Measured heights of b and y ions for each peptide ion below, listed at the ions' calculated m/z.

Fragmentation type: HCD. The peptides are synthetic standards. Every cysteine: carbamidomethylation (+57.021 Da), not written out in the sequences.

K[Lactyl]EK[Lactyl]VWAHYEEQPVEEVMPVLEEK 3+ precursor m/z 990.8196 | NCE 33
147.113 150 y1
276.155 117 y2
330.166 290 b2
405.198 123 y3
512.267 173 b7(2+)
518.282 321 y4
530.282 554 b3
629.350 178 b4
658.320 119 b9(2+)
699.863 76 y12(2+)
714.403 999 y6
722.841 177 b10(2+)
786.870 316 b11(2+)
815.430 62 b5
845.444 482 y7
886.467 77 b6
944.512 278 y8
1023.526 180 b7
1073.555 242 y9
1186.589 135 b8
1202.597 544 y10
1301.666 158 y11
1315.632 153 b9
1398.719 430 y12
1444.674 242 b10
1572.733 480 b11

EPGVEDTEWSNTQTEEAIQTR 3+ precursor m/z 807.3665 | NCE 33
175.119 619 y1
276.167 226 y2
383.193 122 b4
404.225 419 y3
517.309 408 y4
588.346 504 y5
717.389 488 y6
846.432 662 y7
857.352 181 b8
947.479 999 y8
1075.538 271 y9

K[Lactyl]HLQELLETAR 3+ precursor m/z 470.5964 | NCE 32
175.119 549 y1
246.156 53 y2
290.166 66 b4(2+)
295.169 69 y5(2+)
338.182 275 b2
347.204 447 y3
354.687 87 b5(2+)
411.229 47 b6(2+)
451.266 150 b3
467.771 20 b7(2+)
476.246 999 y4
579.325 126 b4
589.330 676 y5
702.414 111 y6
708.367 779 b5
821.452 352 b6
831.457 38 y7
934.536 3 b7
1063.578 6 b8

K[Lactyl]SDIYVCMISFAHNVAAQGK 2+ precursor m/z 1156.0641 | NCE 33
147.113 149 y1
288.155 431 b2
403.182 999 b3
403.230 262 y4
474.267 284 y5
516.266 273 b4
1129.575 274 y11

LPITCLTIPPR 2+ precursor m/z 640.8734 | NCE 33
175.119 190 y1
211.144 292 b2
272.172 18 y2
324.228 30 b3
369.224 195 y3
425.276 17 b4
482.309 30 y4
535.805 558 y9(2+)
583.356 67 y5
584.331 303 y10(2+)
696.440 52 y6
799.438 16 b7
856.471 72 y7
957.519 205 y8
1070.603 999 y9
1167.655 50 y10